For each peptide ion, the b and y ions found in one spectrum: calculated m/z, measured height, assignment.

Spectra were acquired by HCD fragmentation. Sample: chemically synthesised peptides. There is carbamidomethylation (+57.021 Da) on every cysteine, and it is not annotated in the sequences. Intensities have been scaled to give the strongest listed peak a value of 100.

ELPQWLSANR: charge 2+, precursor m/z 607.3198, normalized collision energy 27
243.13 3 b2
360.20 2 y3
437.73 1 y7++
447.23 12 y4
486.26 100 y8++
542.80 1 y9++
560.32 12 y5
746.39 23 y6
874.45 4 y7
971.51 17 y8

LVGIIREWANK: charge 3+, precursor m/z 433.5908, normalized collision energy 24
147.11 2 y1
213.16 7 b2
261.16 2 y2
458.75 3 y7++
515.30 1 y8++
543.81 100 y9++
593.34 24 y10++

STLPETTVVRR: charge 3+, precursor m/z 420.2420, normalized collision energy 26
175.12 2 y1
189.09 7 b2
366.23 4 y6++
430.75 3 y7++
479.28 100 y8++
535.82 35 y9++
586.34 3 y10++

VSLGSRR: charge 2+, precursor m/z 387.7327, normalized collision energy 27
175.12 65 y1
187.11 37 b2
294.68 42 y5++
338.20 100 y6++
475.27 33 y4
588.36 30 y5
600.35 22 b6
675.39 42 y6

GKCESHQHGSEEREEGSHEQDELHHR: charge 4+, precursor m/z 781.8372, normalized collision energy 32
175.12 56 y1
186.12 44 b2
312.18 33 y2
346.15 22 b3
449.24 33 y3
532.25 22 y8++
562.32 22 y4
629.95 33 y15+++
687.95 22 b18+++
691.36 44 y5
699.29 22 b6
720.98 33 y18+++
730.97 44 b19+++
766.67 44 y19+++
806.39 44 y6
809.35 22 y20+++
812.00 33 b21+++
827.35 22 b7
855.04 56 y21+++
884.05 56 y22+++
927.06 44 y23+++
934.45 56 y7
938.39 11 b24+++
962.90 22 b17++
964.41 22 b8
980.41 100 y24+++
1031.43 33 b18++
1063.49 33 y8
1080.97 33 y18++
1149.50 22 y19++

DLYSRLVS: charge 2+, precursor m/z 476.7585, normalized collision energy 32
106.05 6 y1
205.12 3 y2
229.12 15 b2
318.16 3 b5++
474.30 4 y4
561.34 40 y5
635.31 17 b5
724.40 100 y6
748.40 15 b6
847.47 6 b7

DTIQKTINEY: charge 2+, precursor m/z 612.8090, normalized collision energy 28
182.08 100 y1
217.08 74 b2
311.12 14 y2
330.17 18 b3
400.73 1 b7++
425.17 23 y3
448.23 3 y7++
457.75 5 b8++
458.22 27 b4
504.77 29 y8++
522.27 18 b9++
538.25 3 y4
586.32 31 b5
639.30 6 y5
687.37 21 b6
767.39 55 y6
800.45 18 b7
895.45 58 y7
914.49 29 b8
1008.54 22 y8
1043.54 17 b9